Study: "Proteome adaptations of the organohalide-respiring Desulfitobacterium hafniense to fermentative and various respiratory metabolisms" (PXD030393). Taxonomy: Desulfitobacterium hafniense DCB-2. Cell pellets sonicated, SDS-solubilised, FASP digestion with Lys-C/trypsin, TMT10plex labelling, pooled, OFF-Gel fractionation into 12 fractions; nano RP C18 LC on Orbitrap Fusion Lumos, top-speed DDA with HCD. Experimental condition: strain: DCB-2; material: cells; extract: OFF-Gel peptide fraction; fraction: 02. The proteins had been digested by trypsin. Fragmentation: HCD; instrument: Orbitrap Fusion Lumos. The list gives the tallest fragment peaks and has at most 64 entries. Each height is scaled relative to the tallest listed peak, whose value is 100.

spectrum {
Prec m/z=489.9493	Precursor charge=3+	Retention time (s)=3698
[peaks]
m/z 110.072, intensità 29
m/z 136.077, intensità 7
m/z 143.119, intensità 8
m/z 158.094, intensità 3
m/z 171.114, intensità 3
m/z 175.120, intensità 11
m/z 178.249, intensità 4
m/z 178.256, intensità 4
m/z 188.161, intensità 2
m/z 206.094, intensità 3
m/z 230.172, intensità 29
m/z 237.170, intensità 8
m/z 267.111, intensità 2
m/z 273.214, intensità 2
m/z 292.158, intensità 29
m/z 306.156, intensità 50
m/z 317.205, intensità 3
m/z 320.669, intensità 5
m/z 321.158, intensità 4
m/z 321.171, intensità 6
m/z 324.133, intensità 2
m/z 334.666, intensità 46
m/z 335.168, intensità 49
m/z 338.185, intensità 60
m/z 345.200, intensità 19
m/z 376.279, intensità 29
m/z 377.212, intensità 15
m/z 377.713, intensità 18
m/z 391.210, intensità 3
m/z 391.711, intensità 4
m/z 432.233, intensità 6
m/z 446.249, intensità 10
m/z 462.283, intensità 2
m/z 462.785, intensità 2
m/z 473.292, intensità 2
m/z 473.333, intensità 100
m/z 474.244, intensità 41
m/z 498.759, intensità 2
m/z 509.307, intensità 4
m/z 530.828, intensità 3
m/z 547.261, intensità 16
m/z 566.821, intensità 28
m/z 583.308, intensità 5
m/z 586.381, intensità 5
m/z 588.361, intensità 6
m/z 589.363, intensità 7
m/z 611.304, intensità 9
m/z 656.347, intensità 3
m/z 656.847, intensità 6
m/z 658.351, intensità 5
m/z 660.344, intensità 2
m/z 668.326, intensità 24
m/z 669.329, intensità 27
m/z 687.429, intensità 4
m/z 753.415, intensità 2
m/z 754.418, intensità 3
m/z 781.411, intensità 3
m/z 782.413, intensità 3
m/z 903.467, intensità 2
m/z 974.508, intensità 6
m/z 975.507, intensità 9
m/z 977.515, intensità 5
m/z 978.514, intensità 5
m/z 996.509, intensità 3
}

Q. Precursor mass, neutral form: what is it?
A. Mass (neutral) 1466.826 Da, computed as (m/z − 1.00728) × 3.

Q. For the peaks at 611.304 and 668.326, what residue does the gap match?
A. The match is glycine (G): gap 57.022, residue mass 57.021.

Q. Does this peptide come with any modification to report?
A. Yes, modified as follows: a TMT 6/10/11-plex tag on the N-terminus and a TMT 6/10/11-plex tag on K9.

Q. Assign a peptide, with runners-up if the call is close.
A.
- (+229.16)-DEHGIVDPK(+229.16), 99%

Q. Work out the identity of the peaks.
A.
mz,ion
110.072,Imm-H
143.119,int(GI-28)
171.114,int(GI)
230.172,tag ion
237.170,y2^2
267.111,int(EH)
306.156,b3^2
317.205,a1
324.133,int(EHG)
334.666,b4^2
345.200,b1
376.279,y1
391.210,b5^2
446.249,a2
473.333,y2
474.244,b2
583.308,a3
588.361,y3
611.304,b3
668.326,b4
687.429,y4
753.415,a5
781.411,b5

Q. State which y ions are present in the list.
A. y1, y2, y3 and y4.